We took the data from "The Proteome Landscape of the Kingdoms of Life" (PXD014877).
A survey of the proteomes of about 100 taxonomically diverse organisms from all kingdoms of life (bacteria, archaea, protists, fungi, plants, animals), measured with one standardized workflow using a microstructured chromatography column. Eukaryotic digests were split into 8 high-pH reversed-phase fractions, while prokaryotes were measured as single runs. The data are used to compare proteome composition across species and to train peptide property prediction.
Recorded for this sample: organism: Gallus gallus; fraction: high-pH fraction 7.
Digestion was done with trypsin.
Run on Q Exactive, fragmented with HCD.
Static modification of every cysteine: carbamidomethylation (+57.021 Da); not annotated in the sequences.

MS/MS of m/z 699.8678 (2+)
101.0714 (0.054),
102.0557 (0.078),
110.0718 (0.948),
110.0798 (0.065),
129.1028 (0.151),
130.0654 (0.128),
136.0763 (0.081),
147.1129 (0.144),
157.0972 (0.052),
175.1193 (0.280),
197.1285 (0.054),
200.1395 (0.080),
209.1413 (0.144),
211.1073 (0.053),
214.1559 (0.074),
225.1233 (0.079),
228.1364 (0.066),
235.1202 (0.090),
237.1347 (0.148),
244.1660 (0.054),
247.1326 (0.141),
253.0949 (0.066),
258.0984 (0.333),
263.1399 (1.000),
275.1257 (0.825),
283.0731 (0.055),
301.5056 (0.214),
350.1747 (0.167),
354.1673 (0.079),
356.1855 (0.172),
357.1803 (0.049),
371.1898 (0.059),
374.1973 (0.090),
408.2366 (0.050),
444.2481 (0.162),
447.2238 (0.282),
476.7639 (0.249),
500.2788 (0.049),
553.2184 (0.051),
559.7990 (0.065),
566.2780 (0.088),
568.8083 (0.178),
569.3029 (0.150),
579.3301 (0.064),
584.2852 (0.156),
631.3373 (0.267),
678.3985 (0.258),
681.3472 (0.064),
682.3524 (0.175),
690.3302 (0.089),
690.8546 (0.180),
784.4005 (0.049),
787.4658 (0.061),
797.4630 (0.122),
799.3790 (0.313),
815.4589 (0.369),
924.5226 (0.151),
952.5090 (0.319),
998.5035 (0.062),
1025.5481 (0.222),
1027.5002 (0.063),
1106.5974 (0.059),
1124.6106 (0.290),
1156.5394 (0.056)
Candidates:
* HHVLQTVHPSPF (prob. 99%)
Modifications: none
Formula: C65H95N19O16
Theoretical neutral mass: 1397.7204 Da
Precursor mass error: +0.4 ppm
Explained intensity: 63%
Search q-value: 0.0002
Protein match: Uracil-DNA glycosylase (ung, Q8AYC6)
Protein positions: 256-267
Protein's organism: Gallus gallus
Measured neutral mass: 1397.721 Da
Cleavage: one end was not made by the enzyme
Stretches of unproven order: L4-Q5, T6-V7, P11-F12
Peak assignments:
101.0714 (0.054) [imm(Q)],
102.0557 (0.078) [unassigned],
110.0718 (0.948) [imm(H)],
110.0798 (0.065) [unassigned],
129.1028 (0.151) [unassigned],
130.0654 (0.128) [unassigned],
136.0763 (0.081) [unassigned],
147.1129 (0.144) [unassigned],
157.0972 (0.052) [unassigned],
175.1193 (0.280) [unassigned],
197.1285 (0.054) [unassigned],
200.1395 (0.080) [unassigned],
209.1413 (0.144) [HV-CO internal],
211.1073 (0.053) [unassigned],
214.1559 (0.074) [unassigned],
225.1233 (0.079) [unassigned],
228.1364 (0.066) [unassigned],
235.1202 (0.090) [HP internal],
237.1347 (0.148) [HV internal],
244.1660 (0.054) [unassigned],
247.1326 (0.141) [a2+],
253.0949 (0.066) [unassigned],
258.0984 (0.333) [unassigned],
263.1399 (1.000) [y2+],
275.1257 (0.825) [b2+],
283.0731 (0.055) [unassigned],
301.5056 (0.214) [unassigned],
350.1747 (0.167) [y3+],
354.1673 (0.079) [unassigned],
356.1855 (0.172) [b3-H2O+],
357.1803 (0.049) [unassigned],
371.1898 (0.059) [unassigned],
374.1973 (0.090) [b3+],
408.2366 (0.050) [b7++],
444.2481 (0.162) [unassigned],
447.2238 (0.282) [y4+],
476.7639 (0.249) [b8++],
500.2788 (0.049) [unassigned],
553.2184 (0.051) [unassigned],
559.7990 (0.065) [b10-H2O++],
566.2780 (0.088) [y5-H2O+],
568.8083 (0.178) [b10++],
569.3029 (0.150) [unassigned],
579.3301 (0.064) [unassigned],
584.2852 (0.156) [y5+],
631.3373 (0.267) [y11++],
678.3985 (0.258) [unassigned],
681.3472 (0.064) [unassigned],
682.3524 (0.175) [unassigned],
690.3302 (0.089) [unassigned],
690.8546 (0.180) [precursor-H2O++],
784.4005 (0.049) [y7+],
787.4658 (0.061) [a7+],
797.4630 (0.122) [unassigned],
799.3790 (0.313) [unassigned],
815.4589 (0.369) [b7+],
924.5226 (0.151) [a8+],
952.5090 (0.319) [b8+],
998.5035 (0.062) [unassigned],
1025.5481 (0.222) [y9+],
1027.5002 (0.063) [unassigned],
1106.5974 (0.059) [y10-H2O+],
1124.6106 (0.290) [y10+],
1156.5394 (0.056) [unassigned]